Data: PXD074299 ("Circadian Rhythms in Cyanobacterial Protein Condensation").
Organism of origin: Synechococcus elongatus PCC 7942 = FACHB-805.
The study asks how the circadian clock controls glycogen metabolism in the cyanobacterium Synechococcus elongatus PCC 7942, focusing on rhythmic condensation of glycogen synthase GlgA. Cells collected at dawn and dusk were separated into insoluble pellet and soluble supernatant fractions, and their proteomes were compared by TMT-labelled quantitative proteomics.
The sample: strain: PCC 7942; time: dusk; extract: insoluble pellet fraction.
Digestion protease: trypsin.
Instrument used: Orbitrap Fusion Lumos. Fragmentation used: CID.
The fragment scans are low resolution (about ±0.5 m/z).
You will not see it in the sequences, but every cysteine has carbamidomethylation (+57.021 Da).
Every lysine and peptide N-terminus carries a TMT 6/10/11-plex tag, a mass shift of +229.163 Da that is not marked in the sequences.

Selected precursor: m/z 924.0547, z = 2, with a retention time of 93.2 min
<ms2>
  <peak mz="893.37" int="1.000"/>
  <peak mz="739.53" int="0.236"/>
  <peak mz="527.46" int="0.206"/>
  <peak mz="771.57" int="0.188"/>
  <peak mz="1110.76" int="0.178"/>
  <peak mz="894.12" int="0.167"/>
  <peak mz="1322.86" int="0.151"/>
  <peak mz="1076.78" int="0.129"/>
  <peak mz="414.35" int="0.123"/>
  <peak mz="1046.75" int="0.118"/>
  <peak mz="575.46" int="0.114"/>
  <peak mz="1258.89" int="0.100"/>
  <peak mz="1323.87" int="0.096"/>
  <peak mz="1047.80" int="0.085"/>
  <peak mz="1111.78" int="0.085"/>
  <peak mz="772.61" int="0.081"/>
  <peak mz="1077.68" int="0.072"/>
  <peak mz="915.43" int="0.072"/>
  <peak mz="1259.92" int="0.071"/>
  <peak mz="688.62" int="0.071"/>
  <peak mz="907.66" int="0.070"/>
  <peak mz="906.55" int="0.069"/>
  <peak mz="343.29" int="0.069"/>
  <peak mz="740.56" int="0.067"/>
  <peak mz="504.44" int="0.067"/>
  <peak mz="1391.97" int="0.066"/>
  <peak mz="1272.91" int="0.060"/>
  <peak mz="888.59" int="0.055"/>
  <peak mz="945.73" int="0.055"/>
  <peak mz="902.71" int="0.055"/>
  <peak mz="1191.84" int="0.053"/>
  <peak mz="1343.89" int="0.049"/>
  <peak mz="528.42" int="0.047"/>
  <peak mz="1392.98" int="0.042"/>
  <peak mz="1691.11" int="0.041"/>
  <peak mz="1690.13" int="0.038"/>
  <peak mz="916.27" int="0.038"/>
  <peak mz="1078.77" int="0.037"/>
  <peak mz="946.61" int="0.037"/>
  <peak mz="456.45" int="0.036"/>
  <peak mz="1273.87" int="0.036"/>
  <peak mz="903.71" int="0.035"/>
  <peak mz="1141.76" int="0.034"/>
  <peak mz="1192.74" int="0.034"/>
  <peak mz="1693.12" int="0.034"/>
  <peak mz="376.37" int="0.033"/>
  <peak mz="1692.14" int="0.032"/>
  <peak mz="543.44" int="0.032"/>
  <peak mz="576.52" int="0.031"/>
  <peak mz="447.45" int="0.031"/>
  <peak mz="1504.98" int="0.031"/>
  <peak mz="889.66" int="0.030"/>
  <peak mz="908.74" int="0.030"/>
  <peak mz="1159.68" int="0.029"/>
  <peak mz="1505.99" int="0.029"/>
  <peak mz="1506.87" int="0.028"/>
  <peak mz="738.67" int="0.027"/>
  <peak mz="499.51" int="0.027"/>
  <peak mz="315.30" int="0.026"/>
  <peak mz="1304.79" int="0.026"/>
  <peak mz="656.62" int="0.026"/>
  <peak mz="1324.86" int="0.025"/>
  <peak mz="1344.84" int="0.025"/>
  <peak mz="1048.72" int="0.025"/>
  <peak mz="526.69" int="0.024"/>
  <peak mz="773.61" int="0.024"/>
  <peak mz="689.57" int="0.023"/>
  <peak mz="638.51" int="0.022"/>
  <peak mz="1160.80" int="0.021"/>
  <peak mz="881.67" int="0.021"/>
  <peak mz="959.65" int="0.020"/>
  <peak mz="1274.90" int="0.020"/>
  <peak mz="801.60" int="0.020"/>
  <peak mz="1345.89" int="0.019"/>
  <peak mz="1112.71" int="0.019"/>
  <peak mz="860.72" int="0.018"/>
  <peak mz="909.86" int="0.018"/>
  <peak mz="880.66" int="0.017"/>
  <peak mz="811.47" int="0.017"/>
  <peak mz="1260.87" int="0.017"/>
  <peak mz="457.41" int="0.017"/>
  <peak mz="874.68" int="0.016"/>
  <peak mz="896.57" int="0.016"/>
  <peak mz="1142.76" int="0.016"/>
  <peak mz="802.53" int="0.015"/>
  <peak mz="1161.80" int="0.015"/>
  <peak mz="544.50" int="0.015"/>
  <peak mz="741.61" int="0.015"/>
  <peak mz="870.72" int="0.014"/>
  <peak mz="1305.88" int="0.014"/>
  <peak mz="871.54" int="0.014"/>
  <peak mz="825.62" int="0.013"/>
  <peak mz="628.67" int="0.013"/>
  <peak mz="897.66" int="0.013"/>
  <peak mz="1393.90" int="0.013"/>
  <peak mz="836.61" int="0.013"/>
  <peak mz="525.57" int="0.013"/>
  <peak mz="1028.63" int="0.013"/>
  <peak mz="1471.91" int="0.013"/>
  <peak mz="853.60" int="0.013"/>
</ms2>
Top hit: LISLDMGSLIAGAK (near certain)
Precursor mass error: -3.0 ppm
Bond coverage: 13 of 13
Residues the ladder does not order: none
Peak identities: 376.37 [y1], 447.45 [y2], 504.44 [y3], 575.46 [y4], 688.62 [y5], 801.60 [y6], 888.59 [y7], 945.73 [y8], 1076.78 [y9], 1191.84 [y10], 1304.79 [y11], 1391.97 [y12], 1504.98 [y13], 343.29 [b1], 456.45 [b2], 543.44 [b3], 656.62 [b4], 771.57 [b5], 902.71 [b6], 959.65 [b7], 1046.75 [b8], 1159.68 [b9], 1272.91 [b10], 1343.89 [b11], 1471.91 [b13], 638.51 [b4-18], 1028.63 [b8-18], 1141.76 [b9-18], 315.30 [a1], 544.50 [b3 isotope], 576.52 [y4 isotope], 689.57 [y5 isotope], 772.61 [b5 isotope], 889.66 [y7 isotope], 903.71 [b6 isotope], 946.61 [y8 isotope], 1047.80 [b8 isotope], 1077.68 [y9 isotope], 1142.76 [b9-18 isotope], 1160.80 [b9 isotope], 1192.74 [y10 isotope], 1273.87 [b10 isotope], 1305.88 [y11 isotope], 1344.84 [b11 isotope], 1392.98 [y12 isotope], 1505.99 [y13 isotope]